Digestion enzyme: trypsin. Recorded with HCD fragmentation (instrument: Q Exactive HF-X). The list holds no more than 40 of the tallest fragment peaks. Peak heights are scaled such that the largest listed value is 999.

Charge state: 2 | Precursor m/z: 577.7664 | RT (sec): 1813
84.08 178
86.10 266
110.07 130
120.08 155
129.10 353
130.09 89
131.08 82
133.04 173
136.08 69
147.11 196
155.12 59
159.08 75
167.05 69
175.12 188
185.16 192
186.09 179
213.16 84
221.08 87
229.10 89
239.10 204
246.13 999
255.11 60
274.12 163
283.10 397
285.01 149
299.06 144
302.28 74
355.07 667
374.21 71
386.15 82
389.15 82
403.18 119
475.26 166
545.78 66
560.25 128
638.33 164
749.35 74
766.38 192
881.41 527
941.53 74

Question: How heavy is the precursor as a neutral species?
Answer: 1153.518 Da. Working: subtract the proton mass 1.00728 from the m/z, then multiply by 2.

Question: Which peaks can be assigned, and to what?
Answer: y1+ (175.12) | y3+ (374.21) | y4+ (475.26) | y5+ (638.33) | y6+ (766.38) | y7+ (881.41) | b2+ (274.12) | b3+ (389.15) | y6-NH3+ (749.35) | a1+ (133.04) | a2+ (246.13) | imm(L/I) (86.10) | imm(Y) (136.08)

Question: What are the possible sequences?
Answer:
1) C(cam)IDQYTAQR, probability 99%

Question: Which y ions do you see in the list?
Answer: y1, y3, y4, y5, y6 and y7.

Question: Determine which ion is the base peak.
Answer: The ion a2+ accounts for m/z 246.13: the first 2 residues (CI), charge 1+, minus CO.